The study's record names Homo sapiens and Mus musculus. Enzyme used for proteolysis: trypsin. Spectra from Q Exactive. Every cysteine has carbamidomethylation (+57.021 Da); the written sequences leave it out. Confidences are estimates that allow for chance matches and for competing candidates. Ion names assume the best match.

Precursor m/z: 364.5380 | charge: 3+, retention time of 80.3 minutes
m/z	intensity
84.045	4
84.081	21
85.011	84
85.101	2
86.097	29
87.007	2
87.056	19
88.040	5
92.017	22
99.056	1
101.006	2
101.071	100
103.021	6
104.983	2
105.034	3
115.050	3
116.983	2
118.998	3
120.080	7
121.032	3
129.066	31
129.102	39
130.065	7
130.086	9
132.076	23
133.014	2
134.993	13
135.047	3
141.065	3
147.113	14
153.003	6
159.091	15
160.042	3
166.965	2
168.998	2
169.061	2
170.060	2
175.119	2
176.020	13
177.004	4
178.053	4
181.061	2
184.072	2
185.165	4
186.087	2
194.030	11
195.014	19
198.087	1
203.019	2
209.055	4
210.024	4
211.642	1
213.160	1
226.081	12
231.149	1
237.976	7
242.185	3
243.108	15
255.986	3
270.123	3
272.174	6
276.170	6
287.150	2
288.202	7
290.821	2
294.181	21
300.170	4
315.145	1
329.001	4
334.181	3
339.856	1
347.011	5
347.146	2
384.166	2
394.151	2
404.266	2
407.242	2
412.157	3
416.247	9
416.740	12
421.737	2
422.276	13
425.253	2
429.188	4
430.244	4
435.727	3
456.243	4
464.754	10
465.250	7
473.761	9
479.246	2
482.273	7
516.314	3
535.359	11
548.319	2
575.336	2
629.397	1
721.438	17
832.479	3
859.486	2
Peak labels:
immonium Q-NH3: 84.045
immonium K-NH3: 84.081
immonium L/I: 86.097
immonium N: 87.056
a2: 101.071
immonium F: 120.080
b2: 129.066
y1-H2O: 129.102
y1-NH3: 130.086
y1: 147.113
immonium W: 159.091
internal-AN: 186.087
y3 2+: 211.642
b3-NH3: 226.081
internal-IK: 242.185
b3: 243.108
internal-WI-CO: 272.174
y2-H2O: 276.170
internal-QW-CO: 287.150
y2: 294.181
internal-WI: 300.170
internal-QW: 315.145
y3-H2O: 404.266
y6-NH3 2+: 416.740
y3: 422.276
y6 2+: 425.253
internal-NQW: 429.188
y7-NH3 2+: 473.761
y7 2+: 482.273
y4: 535.359
internal-WIKF: 575.336
y5: 721.438
Likeliest peptide: GANQWIKFK - secure
Modified residues: none
Elemental formula: C52H78N14O12
Calculated monoisotopic mass: 1090.5924 Da
Matched intensity: 54%
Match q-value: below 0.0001
Residues the ladder does not order: G1-A2